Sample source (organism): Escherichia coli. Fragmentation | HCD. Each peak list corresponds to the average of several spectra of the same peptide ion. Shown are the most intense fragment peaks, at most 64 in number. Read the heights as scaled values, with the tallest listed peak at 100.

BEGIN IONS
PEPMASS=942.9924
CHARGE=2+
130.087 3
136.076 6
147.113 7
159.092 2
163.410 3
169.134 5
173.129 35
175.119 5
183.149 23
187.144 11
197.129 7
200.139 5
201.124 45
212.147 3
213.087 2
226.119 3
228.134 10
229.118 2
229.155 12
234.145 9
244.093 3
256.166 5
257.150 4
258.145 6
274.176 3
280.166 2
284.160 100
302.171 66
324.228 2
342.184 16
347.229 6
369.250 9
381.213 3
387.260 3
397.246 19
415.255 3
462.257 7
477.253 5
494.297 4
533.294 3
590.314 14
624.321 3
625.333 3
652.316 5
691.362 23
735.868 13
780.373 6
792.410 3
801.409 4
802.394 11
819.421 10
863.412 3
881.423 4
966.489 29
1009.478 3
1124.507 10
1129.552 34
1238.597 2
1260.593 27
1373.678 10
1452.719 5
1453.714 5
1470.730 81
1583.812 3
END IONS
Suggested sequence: SLTLPLMYFQTGADLSK
Probability: 0.99
Could also be: none
PTMs: none; Elemental formula: C86H137N19O26S; Bond coverage: 15 of 16
Peak identities: 130.09: y(1)-NH3, 136.08: immonium Y, 147.11: y(1), 173.13: a(2), 201.12: b(2), 229.12: int(DL), 234.15: y(2), 244.09: int(GAD), 274.18: a(3), 284.16: b(3)-H2O, 302.17: b(3), 324.23: int(LPL), 342.18: int(PLM), 347.23: y(3), 387.26: a(4), 397.25: b(4)-H2O, 415.26: b(4), 462.26: y(4), 494.30: b(5)-H2O, 533.29: y(5), 590.31: y(6), 652.32: int(PLMYF), 691.36: y(7), 735.87: y(13)^2, 780.37: int(PLMYFQ), 792.41: y(14)^2, 801.41: y(8)-H2O, 802.39: y(8)-NH3, 819.42: y(8), 966.49: y(9), 1129.55: y(10), 1260.59: y(11), 1373.68: y(12), 1452.72: y(13)-H2O, 1453.71: y(13)-NH3, 1470.73: y(13), 1583.81: y(14)